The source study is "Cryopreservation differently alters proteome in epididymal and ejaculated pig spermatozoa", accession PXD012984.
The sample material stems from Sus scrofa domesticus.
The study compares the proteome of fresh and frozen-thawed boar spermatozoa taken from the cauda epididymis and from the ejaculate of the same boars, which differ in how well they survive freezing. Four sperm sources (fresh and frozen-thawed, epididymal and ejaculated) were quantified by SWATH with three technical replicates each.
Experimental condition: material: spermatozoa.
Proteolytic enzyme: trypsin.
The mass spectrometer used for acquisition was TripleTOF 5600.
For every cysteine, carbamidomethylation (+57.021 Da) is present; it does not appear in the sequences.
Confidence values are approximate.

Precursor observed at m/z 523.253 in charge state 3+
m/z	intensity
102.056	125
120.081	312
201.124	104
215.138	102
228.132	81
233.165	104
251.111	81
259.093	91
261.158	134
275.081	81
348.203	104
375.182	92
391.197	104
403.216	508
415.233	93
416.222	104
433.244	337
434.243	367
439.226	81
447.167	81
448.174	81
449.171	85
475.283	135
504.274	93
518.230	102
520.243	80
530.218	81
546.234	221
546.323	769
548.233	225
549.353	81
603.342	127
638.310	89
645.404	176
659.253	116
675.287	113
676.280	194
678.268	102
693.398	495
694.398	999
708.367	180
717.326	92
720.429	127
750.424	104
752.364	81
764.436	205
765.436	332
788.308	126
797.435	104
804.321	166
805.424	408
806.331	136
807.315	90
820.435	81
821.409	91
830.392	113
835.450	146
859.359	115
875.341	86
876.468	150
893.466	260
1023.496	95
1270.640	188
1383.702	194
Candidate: TACNVEEAFINTAK
Confidence: secure, 99%
Molecular formula: C66H106N18O24S | Calculated monoisotopic mass: 1566.7348 Da | Explained intensity: 31% | Cleavages seen: 7 of 13 | Taxon: Sus scrofa | Measured neutral mass: 1566.737 Da | Order not shown by the fragments: T1-N4, N11-K14
What each peak is:
102.056: immonium E
120.081: immonium F
201.124: y(2)-NH3
415.233: y(4)-H2O
416.222: y(4)-NH3
433.244: y(4)
447.167: b(4)
546.234: b(5)
546.323: y(5)
675.287: b(6)
693.398: y(6)
764.436: y(7)
804.321: b(7)
875.341: b(8)
893.466: y(8)